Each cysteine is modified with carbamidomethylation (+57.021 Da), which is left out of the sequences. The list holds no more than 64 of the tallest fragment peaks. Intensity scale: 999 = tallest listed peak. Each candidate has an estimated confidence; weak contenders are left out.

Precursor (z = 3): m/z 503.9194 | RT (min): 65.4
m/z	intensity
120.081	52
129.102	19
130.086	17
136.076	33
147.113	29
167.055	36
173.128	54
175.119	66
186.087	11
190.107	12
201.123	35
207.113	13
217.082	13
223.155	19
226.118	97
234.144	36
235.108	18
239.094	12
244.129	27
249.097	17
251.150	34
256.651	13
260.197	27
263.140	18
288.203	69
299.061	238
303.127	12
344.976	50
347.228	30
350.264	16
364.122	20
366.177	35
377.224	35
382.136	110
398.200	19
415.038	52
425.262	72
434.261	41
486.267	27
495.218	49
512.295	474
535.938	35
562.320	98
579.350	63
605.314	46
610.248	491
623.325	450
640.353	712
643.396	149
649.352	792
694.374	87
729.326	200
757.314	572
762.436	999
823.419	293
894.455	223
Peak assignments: 175.119 y1 | 288.203 y2 | 425.262 y3 | 512.295 y4 | 256.651 y4++ | 640.353 y5 | 377.224 y6++ | 382.136 b3 | 495.218 b4 | 610.248 b5 | 757.314 b6 | 623.325 y5-NH3 | 364.122 b3-H2O | 217.082 a2 | 729.326 a6 | 223.155 internal-HL-CO | 251.150 internal-HL | 366.177 internal-HLD | 120.081 imm(F)
Plausible peptides:
1. DEHLDFIQSHLR: 99%
Modifications: none; Chemical formula: C66H100N20O21; Calculated mass: 1508.7372 Da; Backbone bonds with an ion: 9 of 11; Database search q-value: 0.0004; Source protein: Cytoplasmic dynein 1 light intermediate chain 2 (DYNC1LI2, O43237); Position in protein: 248-259

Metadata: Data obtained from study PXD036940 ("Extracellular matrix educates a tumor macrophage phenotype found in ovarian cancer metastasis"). Source organism: Homo sapiens. Conditions of this sample: clinical group: ovarian cancer metastasis; extract: ECM enrichment, urea solubilization, trypsin digest. Enzyme: trypsin. The experiment used Q Exactive as its mass spectrometer.